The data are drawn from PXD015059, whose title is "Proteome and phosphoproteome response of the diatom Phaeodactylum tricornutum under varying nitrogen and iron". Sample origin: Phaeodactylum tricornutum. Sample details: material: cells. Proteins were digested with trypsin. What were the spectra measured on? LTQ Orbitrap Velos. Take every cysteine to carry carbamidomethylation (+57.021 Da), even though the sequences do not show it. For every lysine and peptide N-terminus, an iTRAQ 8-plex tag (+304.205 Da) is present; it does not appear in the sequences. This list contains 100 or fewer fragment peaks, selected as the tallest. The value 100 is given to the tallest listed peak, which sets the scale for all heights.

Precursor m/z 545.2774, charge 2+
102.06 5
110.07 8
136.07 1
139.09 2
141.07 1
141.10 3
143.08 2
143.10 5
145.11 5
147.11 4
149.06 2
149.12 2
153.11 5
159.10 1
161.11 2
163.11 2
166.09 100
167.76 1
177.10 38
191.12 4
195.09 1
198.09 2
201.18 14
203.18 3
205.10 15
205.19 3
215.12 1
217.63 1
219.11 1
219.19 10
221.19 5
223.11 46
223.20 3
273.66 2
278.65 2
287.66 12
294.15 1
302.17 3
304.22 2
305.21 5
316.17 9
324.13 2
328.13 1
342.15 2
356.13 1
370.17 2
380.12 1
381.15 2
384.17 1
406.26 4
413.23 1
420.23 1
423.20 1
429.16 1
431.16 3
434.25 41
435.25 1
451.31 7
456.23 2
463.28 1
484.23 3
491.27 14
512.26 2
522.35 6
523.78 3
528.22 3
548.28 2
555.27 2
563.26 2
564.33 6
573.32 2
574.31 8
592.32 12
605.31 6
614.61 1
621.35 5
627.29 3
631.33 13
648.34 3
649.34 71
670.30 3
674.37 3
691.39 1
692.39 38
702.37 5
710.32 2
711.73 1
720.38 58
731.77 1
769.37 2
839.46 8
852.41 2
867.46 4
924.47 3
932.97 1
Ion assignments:
y1 +F 166.09
y2 +G 223.11
y3 +F 370.17
b1 +E 434.25
b2 +G 491.27
b3 +T 592.32
b4 +G 649.34
b5 +A 720.38
b6 +F 867.46
b7 +G 924.47
y2-H2O 205.10
y4-H2O 423.20
b3-H2O 574.31
b4-H2O 631.33
b5-H2O 702.37
a1 406.26
a2 463.28
a3 564.33
a4 621.35
a5 692.39
a6 839.46
imm(E) 102.06
cleaved tag 305.21
Leading candidate: EGTGAFGF
Estimated confidence: confident, 99%
Close rivals: none
Precursor error: -3.9 ppm; Cleavages seen: 7 of 7; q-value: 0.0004; Protein match: Translocon Sec61/SecY plug domain-containing protein (PTTT1_LOCUS49329, A0A8J9TY74)